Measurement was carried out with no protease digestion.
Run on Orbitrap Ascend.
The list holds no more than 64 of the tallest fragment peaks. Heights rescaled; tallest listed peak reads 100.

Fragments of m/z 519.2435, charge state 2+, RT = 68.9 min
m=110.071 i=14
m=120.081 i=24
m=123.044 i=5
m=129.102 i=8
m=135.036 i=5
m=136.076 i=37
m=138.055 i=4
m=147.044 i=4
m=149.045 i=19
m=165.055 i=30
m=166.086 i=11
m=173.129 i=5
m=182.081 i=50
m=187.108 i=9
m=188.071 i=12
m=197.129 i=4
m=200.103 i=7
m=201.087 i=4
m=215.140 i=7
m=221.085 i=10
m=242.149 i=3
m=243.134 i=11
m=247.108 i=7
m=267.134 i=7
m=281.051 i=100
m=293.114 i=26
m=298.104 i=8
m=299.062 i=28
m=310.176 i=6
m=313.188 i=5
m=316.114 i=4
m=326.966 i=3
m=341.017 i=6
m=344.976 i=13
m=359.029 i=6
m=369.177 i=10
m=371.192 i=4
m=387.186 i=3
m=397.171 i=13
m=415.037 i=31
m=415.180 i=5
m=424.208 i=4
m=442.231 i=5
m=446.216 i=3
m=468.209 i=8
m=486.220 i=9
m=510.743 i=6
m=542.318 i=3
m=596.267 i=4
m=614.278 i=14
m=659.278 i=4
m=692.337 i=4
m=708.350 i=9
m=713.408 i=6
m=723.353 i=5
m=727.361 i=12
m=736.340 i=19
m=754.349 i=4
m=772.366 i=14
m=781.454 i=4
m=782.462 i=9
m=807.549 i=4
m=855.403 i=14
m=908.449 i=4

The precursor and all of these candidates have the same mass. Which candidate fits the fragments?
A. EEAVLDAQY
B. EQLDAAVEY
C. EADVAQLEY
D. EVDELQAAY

Pick C, EADVAQLEY. Matched ions (b and y): 3 for A, 5 for B, 8 for C and 2 for D.

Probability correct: 0.99
Assigned peaks: y1 at 182.081; y3 at 424.208; b2 at 201.087; b3 at 316.114; b4 at 415.180; b5 at 486.220; b6 at 614.278; b7 at 727.361; y2-H2O at 293.114; b3-H2O at 298.104; b4-H2O at 397.171; b5-H2O at 468.209; b6-H2O at 596.267; a4 at 387.186; internal AQL at 313.188; internal QLE at 371.192; internal AQLE at 442.231; imm Y at 136.076